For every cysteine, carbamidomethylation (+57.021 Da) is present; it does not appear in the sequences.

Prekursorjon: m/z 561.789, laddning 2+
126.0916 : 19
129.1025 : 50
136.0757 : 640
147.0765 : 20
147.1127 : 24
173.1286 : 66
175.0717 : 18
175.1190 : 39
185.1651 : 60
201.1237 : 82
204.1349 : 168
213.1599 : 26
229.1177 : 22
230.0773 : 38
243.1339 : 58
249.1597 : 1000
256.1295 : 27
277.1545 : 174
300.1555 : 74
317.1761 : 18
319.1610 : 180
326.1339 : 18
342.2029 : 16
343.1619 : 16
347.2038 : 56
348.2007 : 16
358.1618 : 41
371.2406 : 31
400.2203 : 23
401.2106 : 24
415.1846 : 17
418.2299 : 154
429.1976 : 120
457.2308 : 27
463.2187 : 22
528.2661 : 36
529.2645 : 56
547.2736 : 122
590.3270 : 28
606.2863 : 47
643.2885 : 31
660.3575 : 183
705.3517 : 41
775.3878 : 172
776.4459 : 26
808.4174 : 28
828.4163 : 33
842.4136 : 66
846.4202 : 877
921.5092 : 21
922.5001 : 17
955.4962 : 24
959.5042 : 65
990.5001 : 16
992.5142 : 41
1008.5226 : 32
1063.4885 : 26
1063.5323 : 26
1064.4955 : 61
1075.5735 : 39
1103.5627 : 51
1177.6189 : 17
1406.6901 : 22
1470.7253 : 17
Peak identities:
y1-H2O 129.1025
imm(Y) 136.0757
y1 147.1127
internal DI-CO 201.1237
y2 204.1349
internal DI 229.1177
internal IE 243.1339
a2 249.1597
b2 277.1545
internal IAD 300.1555
y3 319.1610
internal IEV 342.2029
internal DIE 358.1618
y4-H2O 400.2203
y4 418.2299
internal ADIE 429.1976
internal DIEV 457.2308
b4 463.2187
y5-H2O 529.2645
y5 547.2736
y6 660.3575
b6 705.3517
y7 775.3878
y8-H2O 828.4163
y8 846.4202
y9 959.5042
Best candidate: YIADIEVDGK
Certainty: 99%
Mods: none | Chemical formula: C50H79N11O18 | Theoretical neutral mass: 1121.5605 Da | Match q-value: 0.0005 | Neutral mass: 1121.563 Da | Order not fixed by the main ion series: none

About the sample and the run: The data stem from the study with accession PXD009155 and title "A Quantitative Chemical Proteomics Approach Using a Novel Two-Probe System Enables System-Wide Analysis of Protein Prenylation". Species listed for the study: Homo sapiens and Mus musculus. Cleavage enzyme: trypsin. Spectra were acquired on Q Exactive.